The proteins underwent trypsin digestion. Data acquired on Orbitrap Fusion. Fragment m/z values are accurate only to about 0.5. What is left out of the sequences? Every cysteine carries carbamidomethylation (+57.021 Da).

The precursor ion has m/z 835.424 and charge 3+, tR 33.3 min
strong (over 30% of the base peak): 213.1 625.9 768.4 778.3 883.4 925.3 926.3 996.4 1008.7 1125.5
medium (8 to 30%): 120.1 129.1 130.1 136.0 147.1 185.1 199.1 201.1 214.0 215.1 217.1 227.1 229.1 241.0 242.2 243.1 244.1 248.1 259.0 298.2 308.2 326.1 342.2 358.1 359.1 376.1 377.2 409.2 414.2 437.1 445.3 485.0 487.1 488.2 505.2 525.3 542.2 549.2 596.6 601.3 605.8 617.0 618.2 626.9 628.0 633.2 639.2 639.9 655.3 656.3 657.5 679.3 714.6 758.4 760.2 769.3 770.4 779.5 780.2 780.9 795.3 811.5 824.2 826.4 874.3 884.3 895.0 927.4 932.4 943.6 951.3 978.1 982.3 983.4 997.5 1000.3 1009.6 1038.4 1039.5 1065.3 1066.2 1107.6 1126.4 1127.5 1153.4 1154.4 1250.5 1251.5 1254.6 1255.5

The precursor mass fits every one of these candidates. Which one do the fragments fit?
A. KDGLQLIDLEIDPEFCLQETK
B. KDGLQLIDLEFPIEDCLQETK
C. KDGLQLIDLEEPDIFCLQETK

KDGLQLIDLEEPDIFCLQETK (C). Count the b and y ions that match: 19 for A, 20 for B and 25 for C.

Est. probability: 99%
Assignments: y1 = 147.1 | y2 = 248.1 | y3 = 377.2 | y4 = 505.2 | y5 = 618.2 | y6 = 778.3 | y7 = 925.3 | y8 = 1038.4 | y9 = 1153.4 | y10 = 1250.5 | y10^2+ = 625.9 | y13^2+ = 811.5 | b4 = 414.2 | b5 = 542.2 | b6 = 655.3 | b7 = 768.4 | b8 = 883.4 | b9 = 996.4 | b10 = 1125.5 | b11 = 1254.6 | y3-18 = 359.1 | y6-18 = 760.2 | Imm-F = 120.1 | b6 13C = 656.3 | b7 13C = 769.3 | y6 13C = 779.5 | b8 13C = 884.3 | b9 13C = 997.5 | y8 13C = 1039.5 | b10 13C = 1126.4 | y10 13C = 1251.5 | b11 13C = 1255.5